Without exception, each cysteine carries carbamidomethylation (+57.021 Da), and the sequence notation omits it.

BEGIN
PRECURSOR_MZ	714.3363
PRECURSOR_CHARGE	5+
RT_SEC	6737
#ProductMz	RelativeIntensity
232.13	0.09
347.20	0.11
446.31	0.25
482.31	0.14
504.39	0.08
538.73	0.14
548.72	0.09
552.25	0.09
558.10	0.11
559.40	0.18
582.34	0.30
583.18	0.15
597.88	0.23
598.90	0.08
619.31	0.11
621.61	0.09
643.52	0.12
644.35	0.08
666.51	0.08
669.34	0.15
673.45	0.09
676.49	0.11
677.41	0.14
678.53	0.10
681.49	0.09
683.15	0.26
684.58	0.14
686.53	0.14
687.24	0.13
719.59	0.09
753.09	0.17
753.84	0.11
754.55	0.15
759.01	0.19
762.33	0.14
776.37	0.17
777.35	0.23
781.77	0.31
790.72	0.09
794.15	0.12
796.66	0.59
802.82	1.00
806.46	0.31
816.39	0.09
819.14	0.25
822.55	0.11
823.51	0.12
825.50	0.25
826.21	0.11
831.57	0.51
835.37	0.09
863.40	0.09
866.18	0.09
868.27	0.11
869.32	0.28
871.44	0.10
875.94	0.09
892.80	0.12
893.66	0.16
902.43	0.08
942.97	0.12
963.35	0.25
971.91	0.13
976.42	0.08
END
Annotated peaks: 802.82 [y22+++], 831.57 [y23+++], 582.34 [b11++], 446.31 [y4], 963.35 [b9], 559.40 [y5], 776.37 [y7], 347.20 [y3], 232.13 [y2]
Likeliest peptide: LFVDSCVAALSPDGDSSPHYAIIDFNGCLVDGR - 90%
Elemental formula: C155H235N41O52S2
Error: +0.1 ppm
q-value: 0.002
Observed mass: 3566.645 Da
Order taken from the database: L1-A9, P12-N26, G27-C28, G32-R33

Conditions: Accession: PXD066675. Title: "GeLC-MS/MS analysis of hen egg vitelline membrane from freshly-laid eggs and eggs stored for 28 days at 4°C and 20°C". Sample source (organism): Gallus gallus. Proteolysis was carried out with trypsin. MS/MS acquired on LTQ Orbitrap Velos. Fragments were measured at unit resolution, so match them within 0.5 m/z.